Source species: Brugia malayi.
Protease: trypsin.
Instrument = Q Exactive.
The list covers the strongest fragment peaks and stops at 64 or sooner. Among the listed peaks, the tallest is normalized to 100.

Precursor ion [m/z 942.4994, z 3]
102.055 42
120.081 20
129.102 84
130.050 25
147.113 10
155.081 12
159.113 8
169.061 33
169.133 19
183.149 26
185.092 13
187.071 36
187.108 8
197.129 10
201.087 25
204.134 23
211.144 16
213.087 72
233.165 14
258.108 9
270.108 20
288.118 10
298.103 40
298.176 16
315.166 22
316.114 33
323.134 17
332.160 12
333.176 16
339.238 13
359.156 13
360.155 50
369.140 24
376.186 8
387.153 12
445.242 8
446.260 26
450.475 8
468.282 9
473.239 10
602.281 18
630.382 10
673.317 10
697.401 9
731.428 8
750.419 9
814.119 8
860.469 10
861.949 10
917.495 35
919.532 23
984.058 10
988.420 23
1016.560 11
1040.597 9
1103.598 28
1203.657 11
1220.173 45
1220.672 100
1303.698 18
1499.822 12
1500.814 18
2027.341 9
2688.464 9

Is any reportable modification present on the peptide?
None to report.

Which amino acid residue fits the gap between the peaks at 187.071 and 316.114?
For a gap of 129.043, the match is glutamate (E), with residue mass 129.043.

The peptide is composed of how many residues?
27 residues.

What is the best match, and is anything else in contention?
EGEAPDFIEPIKPVTVSVGETAILEGK, probability 0.99

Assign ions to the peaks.
a1: 102.055
imm(F): 120.081
y1-H2O: 129.102
y1: 147.113
b2-H2O: 169.061
PV-CO internal: 169.133
PI-CO internal: 183.149
PD-CO internal: 185.092
b2: 187.071
y2-NH3: 187.108
PV internal: 197.129
EA internal: 201.087
y2: 204.134
PI internal: 211.144
PD internal: 213.087
GEA internal: 258.108
a3: 288.118
b3-H2O: 298.103
PVT internal: 298.176
y3-H2O: 315.166
b3: 316.114
y3: 333.176
PIK internal: 339.238
a4: 359.156
PDF internal: 360.155
b4-H2O: 369.140
DFI internal: 376.186
b4: 387.153
y4: 446.260
EPIK internal: 468.282
PDFI internal: 473.239
PDFIE internal: 602.281
y6: 630.382
y7: 731.428
y15^2: 750.419
y8: 860.469
b16^2: 861.949
y9: 917.495
y18^2: 919.532
y19^2: 984.058
b9: 988.420
y10: 1016.560
y20^2: 1040.597
y11: 1103.598
y23^2: 1220.173
y23^2 iso1: 1220.672
y13: 1303.698
y15: 1499.822
y15 iso1: 1500.814